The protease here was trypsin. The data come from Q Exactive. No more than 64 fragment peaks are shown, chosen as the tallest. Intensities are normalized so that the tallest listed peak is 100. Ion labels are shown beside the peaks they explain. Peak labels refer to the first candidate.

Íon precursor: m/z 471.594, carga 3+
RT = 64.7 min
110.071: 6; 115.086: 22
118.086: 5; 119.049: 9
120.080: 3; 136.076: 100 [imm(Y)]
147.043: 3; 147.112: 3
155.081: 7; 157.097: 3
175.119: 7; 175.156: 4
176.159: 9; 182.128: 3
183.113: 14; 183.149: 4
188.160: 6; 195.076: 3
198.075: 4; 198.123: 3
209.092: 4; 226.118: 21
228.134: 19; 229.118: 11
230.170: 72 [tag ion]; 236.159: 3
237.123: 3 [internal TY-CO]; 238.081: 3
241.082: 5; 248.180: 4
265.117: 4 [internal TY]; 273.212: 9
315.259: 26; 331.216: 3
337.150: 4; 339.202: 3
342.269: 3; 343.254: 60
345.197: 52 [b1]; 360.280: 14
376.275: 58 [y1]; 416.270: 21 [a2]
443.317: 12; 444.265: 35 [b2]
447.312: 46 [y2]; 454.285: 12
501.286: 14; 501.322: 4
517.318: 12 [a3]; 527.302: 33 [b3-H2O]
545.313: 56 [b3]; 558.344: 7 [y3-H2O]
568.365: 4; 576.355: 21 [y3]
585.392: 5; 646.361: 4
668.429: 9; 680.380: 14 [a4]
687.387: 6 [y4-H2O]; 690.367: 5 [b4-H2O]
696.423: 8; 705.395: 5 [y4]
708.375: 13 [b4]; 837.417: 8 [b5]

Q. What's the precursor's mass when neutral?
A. Evaluating 3 × (m/z − 1.00728) gives 1411.760 Da.

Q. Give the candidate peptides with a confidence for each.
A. (+229.16)-DVTYEEAK(+229.16)
Conf.: 0.99
Also possible: n/a

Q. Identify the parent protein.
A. Ras-related protein Rab-14 (RAB14, P61106), residues 133 to 140.